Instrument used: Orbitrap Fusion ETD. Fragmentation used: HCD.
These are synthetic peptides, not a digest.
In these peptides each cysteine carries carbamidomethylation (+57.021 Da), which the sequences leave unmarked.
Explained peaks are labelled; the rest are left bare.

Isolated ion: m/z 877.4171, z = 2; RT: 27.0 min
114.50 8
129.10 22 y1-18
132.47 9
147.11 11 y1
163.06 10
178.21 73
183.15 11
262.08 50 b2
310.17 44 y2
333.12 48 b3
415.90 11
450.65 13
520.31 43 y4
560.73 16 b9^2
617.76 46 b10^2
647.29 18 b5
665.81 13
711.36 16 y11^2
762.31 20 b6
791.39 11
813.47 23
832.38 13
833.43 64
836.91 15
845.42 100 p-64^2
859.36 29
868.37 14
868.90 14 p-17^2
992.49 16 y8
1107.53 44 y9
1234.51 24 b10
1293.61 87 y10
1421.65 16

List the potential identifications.
M(+15.99)NAKWDTQENPIYK (prob. 0.99)

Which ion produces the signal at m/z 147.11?
Peak m/z 147.11 -> y1: the last residue (K), charge 1+.